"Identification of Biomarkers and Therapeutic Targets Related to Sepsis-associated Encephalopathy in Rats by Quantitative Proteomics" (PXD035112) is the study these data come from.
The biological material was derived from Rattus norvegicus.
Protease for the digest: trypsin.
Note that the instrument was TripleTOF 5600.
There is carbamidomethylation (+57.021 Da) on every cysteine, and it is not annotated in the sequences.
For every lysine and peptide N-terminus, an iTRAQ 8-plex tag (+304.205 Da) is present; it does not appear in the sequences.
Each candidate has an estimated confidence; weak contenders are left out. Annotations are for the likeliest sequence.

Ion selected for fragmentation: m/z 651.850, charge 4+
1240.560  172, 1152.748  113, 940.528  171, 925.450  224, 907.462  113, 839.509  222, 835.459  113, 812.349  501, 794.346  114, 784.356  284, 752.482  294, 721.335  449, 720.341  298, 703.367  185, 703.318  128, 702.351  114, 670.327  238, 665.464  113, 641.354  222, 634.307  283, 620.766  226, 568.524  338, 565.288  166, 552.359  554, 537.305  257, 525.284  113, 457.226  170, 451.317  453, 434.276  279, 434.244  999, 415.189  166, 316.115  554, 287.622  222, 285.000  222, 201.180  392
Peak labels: y1+ +K (451.317), y2+ +T (552.359), y4+ +SL (752.482), y5+ +S (839.509), b2+ +EM (565.288), b4+ +SC (812.349), b5+ +I (925.450), b8+ +AED (1240.560), b3-H2O+ (634.307), b4-H2O+ (794.346), a2+ (537.305), a4+ (784.356), int(AED) (316.115), int(EDVI) (457.226)
Possible peptides:
  EMSCIAEDVIIVTSSLTK - 0.90
Formula: C98[13C]14H194N26[15N]2O37S2 | Theoretical neutral mass: 2603.4012 Da | Intensity explained: 45% | Cleavages seen: 8 of 17 | Protein's organism: Rattus norvegicus